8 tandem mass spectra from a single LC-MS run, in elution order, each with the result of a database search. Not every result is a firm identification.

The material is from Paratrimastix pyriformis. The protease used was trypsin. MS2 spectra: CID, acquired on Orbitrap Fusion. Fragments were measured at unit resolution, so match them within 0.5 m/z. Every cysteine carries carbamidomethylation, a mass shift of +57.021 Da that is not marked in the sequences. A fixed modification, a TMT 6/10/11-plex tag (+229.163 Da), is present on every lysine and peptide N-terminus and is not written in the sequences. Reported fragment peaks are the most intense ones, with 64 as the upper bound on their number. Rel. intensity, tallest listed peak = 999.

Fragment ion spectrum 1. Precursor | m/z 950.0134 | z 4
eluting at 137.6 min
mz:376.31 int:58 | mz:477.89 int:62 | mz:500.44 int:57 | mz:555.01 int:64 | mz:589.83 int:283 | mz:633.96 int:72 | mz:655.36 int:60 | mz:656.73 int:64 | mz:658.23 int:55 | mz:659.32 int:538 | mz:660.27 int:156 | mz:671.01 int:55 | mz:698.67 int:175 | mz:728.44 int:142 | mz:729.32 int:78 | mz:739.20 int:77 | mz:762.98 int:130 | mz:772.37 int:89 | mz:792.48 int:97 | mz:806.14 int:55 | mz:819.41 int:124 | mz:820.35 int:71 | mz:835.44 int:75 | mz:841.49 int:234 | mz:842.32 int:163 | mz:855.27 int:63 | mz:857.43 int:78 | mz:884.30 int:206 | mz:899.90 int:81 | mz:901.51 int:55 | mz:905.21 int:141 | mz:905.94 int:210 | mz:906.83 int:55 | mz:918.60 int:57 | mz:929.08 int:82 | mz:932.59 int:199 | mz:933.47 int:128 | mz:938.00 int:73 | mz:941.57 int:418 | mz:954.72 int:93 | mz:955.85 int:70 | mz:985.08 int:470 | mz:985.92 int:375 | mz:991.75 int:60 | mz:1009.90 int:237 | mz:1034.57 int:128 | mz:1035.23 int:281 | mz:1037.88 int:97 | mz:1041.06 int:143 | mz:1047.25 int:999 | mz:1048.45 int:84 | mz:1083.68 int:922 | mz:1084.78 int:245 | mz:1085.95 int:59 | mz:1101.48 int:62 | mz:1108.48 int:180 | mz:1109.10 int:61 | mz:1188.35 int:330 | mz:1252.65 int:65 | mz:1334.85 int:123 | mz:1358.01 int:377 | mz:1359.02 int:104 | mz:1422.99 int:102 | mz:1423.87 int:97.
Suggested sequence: LAQEGIIEPLECFVSN[Deamidated]ELEEHKIPEGK
Certainty: high
Elemental formula: C161[13C]12H277N36[15N]3O53S
Order taken from the database: L1-G5, P9-L10, P24-G26
Assignments: y1 = 376.31, y7(2+) = 633.96, y4 = 659.32, y4+i = 660.27, y8(2+) = 698.67, b5 = 728.44, b5+i = 729.32, y15(3+) = 739.20, y9(2+) = 762.98, y5 = 772.37, y10(2+) = 819.41, b6 = 841.49, b6+i = 842.32, y11(2+) = 884.30, b14-H2O(2+) or y19(3+) = 905.94, y12(2+) = 941.57, b7 = 954.72, b7+i = 955.85, y13(2+) = 985.08, y14(2+) = 1034.57, b23(3+) = 1047.25, b8 = 1083.68, b8+i = 1084.78, y15(2+) = 1108.48, y16(2+) = 1188.35, y17(2+) = 1252.65, b21(2+) = 1334.85, y19(2+) = 1358.01

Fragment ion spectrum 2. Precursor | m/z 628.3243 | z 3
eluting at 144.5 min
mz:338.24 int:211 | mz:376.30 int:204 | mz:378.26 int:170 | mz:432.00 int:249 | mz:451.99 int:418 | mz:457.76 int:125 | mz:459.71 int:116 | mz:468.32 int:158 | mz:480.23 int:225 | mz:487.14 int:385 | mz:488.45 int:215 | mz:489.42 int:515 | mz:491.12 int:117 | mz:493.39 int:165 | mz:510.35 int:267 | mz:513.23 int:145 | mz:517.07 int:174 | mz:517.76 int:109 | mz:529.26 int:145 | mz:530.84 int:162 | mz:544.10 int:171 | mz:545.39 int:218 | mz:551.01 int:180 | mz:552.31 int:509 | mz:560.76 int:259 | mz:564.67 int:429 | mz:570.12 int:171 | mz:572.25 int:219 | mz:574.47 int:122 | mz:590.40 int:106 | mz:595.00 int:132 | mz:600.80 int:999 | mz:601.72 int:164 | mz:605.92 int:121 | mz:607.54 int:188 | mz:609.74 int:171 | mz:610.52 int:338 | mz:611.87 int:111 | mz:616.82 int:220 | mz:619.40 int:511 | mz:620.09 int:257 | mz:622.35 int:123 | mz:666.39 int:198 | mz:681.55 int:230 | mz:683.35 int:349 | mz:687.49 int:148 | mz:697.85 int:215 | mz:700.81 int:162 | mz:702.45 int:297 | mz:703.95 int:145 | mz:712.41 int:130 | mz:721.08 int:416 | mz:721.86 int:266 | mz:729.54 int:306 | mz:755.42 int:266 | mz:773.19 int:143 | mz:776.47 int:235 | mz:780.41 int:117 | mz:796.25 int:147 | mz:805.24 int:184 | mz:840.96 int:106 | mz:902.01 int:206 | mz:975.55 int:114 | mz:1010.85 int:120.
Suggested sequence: DLPEAFGQLMN[Deamidated]VYR
Certainty: moderate
Assignments: y2 = 338.24, b6(2+) = 451.99, b7(2+) = 480.23, y4 = 552.31, y9(2+) = 564.67, y5 = 683.35, b5 = 755.42, y6 = 796.25

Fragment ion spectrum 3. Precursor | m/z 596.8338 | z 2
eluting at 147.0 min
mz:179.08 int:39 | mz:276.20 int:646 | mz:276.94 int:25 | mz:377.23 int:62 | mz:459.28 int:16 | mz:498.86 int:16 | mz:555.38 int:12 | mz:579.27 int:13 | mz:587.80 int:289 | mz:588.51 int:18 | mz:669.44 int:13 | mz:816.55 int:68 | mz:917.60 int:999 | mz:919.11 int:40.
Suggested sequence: LVLNFTPC
Certainty: very high
Elemental formula: C52[13C]4H90N11[15N]O14S
Order taken from the database: L1-L3
Assignments: y1 = 179.08, y2 = 276.20, y3 = 377.23, b3 = 555.38, precursor-H2O(2+) = 587.80, b4 = 669.44, b5 = 816.55, b6 = 917.60

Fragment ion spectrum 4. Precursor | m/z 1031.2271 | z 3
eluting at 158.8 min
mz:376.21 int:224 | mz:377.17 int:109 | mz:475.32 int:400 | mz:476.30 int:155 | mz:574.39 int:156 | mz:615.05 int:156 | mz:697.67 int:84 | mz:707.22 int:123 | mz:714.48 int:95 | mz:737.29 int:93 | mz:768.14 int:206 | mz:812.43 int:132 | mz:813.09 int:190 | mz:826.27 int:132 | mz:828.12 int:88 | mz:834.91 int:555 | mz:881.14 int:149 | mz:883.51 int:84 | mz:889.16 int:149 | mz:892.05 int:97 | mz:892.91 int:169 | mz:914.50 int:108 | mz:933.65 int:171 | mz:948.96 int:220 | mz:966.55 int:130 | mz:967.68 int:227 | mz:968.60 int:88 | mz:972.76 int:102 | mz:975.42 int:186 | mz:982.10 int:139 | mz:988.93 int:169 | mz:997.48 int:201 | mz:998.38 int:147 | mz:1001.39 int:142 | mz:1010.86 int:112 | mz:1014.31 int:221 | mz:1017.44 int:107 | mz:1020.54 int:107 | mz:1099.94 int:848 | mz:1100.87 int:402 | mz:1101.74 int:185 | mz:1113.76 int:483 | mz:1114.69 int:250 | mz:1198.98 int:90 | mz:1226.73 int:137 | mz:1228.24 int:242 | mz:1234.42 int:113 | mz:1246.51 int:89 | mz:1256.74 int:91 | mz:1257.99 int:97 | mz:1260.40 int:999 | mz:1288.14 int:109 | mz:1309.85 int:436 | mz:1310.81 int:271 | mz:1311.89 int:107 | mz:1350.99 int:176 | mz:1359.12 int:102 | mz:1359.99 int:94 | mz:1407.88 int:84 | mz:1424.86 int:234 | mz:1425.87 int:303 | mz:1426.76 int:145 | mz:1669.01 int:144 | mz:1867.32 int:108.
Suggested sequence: VGLDVVTGEPIDPQ[Deamidated]SGAIFDNYVVK
Certainty: moderate
Assignments: y1 = 376.21, y2 = 475.32, y2+i = 476.30, y3 = 574.39, b6 = 812.43, y13(2+) = 834.91, b16-H2O(2+) = 889.16, y14(2+) = 892.05, b17(2+) = 933.65, y15(2+) = 948.96, y6 = 966.55, y16(2+) = 997.48, b9 = 1099.94, b9+i = 1100.87, y7 = 1113.76, y7+i = 1114.69, y8 = 1226.73, b11 = 1309.85, b11+i = 1310.81, b24(2+) = 1359.12, b12 = 1424.86

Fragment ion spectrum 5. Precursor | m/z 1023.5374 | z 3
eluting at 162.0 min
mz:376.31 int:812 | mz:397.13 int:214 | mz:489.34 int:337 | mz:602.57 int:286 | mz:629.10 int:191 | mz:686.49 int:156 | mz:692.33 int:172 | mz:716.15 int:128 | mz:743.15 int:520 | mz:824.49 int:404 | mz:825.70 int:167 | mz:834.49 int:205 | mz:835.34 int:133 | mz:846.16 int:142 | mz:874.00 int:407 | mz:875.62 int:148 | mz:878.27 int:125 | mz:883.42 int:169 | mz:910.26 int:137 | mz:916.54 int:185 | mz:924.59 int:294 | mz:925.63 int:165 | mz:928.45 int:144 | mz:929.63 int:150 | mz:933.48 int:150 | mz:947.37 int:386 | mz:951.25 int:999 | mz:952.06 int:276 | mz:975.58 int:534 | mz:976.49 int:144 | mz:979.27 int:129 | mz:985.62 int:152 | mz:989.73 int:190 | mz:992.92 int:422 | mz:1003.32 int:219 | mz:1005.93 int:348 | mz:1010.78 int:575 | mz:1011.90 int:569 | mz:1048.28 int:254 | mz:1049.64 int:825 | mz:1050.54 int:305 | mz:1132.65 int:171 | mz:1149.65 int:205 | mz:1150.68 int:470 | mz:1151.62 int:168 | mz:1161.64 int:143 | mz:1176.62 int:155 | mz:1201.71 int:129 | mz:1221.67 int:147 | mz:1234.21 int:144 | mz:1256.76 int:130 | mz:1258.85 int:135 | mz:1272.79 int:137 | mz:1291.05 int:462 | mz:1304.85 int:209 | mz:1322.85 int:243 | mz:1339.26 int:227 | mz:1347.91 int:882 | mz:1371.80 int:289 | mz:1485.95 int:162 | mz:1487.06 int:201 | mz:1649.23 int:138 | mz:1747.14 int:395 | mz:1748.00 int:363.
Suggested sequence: TLEECLPLADIYVTATGN[Deamidated]CDIIK
Certainty: high
Elemental formula: C129[13C]8H224N28[15N]2O44S2
Order taken from the database: T1-L6, P7-A9, G17-C19
Assignments: y1 = 376.31, y2 = 489.34, y3 = 602.57, b9(2+) = 629.10, b10(2+) = 686.49, b11(2+) = 743.15, b12(2+) = 824.49, a5 = 834.49, b13(2+) = 874.00, b14(2+) = 924.59, b15-H2O(2+) = 951.25, b6 = 975.58, b6+i = 976.49, b16(2+) = 1010.78, y7 = 1049.64, y7+i = 1050.54, y8-H2O = 1132.65, y8 = 1150.68, y8+i = 1151.62, b19(2+) = 1176.62, y9 = 1221.67, b20(2+) = 1234.21, b9 = 1256.76, b21(2+) = 1291.05, y10 = 1322.85, b10 = 1371.80, b13 = 1747.14, b13+i = 1748.00

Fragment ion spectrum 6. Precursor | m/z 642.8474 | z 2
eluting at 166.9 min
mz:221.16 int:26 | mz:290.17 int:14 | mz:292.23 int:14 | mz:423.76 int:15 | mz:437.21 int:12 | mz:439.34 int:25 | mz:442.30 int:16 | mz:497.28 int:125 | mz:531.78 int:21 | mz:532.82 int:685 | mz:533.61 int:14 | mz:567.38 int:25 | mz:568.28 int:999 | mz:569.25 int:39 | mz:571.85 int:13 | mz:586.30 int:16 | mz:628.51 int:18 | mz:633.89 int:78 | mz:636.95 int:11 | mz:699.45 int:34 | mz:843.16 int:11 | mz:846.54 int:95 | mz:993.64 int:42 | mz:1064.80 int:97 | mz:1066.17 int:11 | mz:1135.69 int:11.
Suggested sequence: IVGEAFFAAM
Certainty: high
Elemental formula: C58[13C]4H94N11[15N]O15S
Order taken from the database: I1-A5
Assignments: y2 = 221.16, y3 = 292.23, y4 = 439.34, y5-H2O = 568.28, y5-H2O+i = 569.25, precursor-H2O(2+) = 633.89, b5 = 699.45, b6 = 846.54, b7 = 993.64, b8 = 1064.80, b9 = 1135.69

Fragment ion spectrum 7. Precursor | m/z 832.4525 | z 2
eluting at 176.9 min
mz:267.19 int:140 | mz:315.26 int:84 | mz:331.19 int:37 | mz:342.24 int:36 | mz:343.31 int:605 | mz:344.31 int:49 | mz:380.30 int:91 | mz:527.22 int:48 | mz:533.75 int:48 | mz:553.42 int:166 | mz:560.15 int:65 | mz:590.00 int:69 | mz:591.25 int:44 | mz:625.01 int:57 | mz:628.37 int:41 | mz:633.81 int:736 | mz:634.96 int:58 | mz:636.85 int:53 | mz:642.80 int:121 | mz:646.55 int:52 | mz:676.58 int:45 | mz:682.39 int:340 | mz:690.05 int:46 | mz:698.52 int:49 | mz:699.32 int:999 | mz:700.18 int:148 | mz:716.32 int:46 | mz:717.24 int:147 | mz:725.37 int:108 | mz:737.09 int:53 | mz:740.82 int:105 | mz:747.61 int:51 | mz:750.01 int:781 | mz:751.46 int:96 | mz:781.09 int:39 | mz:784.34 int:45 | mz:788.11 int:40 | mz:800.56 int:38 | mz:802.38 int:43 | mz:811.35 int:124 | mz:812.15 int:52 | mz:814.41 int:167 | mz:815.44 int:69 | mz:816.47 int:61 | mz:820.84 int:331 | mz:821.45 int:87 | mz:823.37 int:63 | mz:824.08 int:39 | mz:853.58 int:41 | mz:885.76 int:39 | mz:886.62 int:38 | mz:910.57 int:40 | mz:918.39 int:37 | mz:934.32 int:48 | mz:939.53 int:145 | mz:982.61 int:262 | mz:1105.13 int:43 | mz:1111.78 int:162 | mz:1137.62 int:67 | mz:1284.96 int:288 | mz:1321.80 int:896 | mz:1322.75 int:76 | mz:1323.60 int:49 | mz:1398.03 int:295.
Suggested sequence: IPIEPCPTFITF
Certainty: very high
Elemental formula: C77[13C]4H123N14[15N]O20S
Order taken from the database: P2-I3, P5-C6, T11-F12
Assignments: y2 = 267.19, a1 = 315.26, b1 = 343.31, y3 = 380.30, y4 = 527.22, b3 = 553.42, y5 = 628.37, b4 = 682.39, y6 = 725.37, a5 = 751.46, b6 = 939.53, y8 = 982.61, y9 = 1111.78, b8 = 1137.62, b9 = 1284.96, y11 = 1321.80, y11+i = 1322.75, b10 = 1398.03

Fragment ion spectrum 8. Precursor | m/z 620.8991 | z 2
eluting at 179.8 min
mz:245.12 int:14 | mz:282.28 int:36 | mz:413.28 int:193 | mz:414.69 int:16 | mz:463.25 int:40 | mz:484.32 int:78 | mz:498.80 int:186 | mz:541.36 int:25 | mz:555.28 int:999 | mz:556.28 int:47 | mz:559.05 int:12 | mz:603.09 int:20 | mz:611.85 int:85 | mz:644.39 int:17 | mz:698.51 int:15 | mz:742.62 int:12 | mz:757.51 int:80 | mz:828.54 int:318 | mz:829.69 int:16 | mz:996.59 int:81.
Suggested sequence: VIAMIAPAIL
Certainty: high
Elemental formula: C56[13C]4H106N11[15N]O13S
Order taken from the database: V1-M4, P7-A8
Assignments: y2 = 245.12, y4 = 413.28, y5 = 484.32, precursor-H2O(2+) = 611.85, b4 = 644.39, b5 = 757.51, b6 = 828.54, b6+i = 829.69, b8 = 996.59